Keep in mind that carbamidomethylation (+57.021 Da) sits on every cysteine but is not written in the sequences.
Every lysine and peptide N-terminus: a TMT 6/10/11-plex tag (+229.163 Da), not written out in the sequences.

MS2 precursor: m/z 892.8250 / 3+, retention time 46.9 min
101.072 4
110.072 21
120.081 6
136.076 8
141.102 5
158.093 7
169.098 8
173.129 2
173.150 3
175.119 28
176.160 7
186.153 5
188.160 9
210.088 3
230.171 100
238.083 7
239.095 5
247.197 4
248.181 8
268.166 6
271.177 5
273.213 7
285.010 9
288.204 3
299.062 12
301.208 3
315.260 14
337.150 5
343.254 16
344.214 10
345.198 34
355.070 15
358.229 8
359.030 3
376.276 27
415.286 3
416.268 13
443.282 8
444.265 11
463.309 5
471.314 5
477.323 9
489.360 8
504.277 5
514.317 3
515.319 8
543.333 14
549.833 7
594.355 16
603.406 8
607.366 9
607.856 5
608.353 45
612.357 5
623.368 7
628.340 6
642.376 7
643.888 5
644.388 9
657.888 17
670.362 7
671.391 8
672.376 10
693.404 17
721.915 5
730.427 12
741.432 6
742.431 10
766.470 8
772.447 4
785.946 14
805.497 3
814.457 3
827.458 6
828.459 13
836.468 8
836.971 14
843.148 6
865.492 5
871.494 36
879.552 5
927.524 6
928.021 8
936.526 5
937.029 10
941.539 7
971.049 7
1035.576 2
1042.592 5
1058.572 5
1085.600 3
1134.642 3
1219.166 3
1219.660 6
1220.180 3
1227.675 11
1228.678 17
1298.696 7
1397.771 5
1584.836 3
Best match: DVVEKGEVAGQTLSLM[Oxidation]EQLR
Est. probability: 0.99
Not ruled out: n/a
Molecular formula: C109[13C]8H200N28[15N]2O38S
Share of listed intensity explained: 48%
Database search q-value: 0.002
Source protein: Glutamine--tRNA ligase (Qars1, Q8BML9)
Location: 206-225
Taxon: Mus musculus
Observed mass: 2675.453 Da
Order not fixed by the main ion series: G6-E7, L13-S14, L15-Q18
Peak labels: 101.072 is imm(Q), 158.093 is y1-NH3, 175.119 is y1, 230.171 is intact tag, 271.177 is y2-NH3, 288.204 is y2, 345.198 is b1, 444.265 is b2, 515.319 is b5²⁺, 543.333 is b3, 608.353 is b7²⁺, 628.340 is y5-CH4SO, 657.888 is b8²⁺, 672.376 is b4, 693.404 is b9²⁺, 721.915 is b10²⁺, 785.946 is b11²⁺, 827.458 is b12-H2O²⁺, 828.459 is y7-CH4SO, 836.468 is b12²⁺, 836.971 is b12²⁺ M+1, 871.494 is parent-CH4SO³⁺, 927.524 is b14-H2O²⁺, 928.021 is b14-NH3²⁺, 936.526 is b14²⁺, 937.029 is b14²⁺ M+1, 941.539 is y8-CH4SO, 1042.592 is y9-CH4SO, 1058.572 is y17-H2O²⁺, 1227.675 is y11-CH4SO, 1397.771 is y13-CH4SO

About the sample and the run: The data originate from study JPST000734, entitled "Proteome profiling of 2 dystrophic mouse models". Species: Mus musculus. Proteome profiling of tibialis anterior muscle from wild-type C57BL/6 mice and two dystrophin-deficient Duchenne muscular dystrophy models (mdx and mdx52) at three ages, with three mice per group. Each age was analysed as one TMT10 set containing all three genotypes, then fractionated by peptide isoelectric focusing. Conditions of this sample: strain: C57BL/6 background; material: tibialis anterior muscle; health: mixed: healthy and Duchenne muscular dystrophy models; time: 80 weeks of age; multiplexed genotypes: wild type, mdx, mdx52 (3 mice each); fraction: IEF fraction 40. The proteins underwent trypsin digestion. Instrument: Q Exactive, HCD.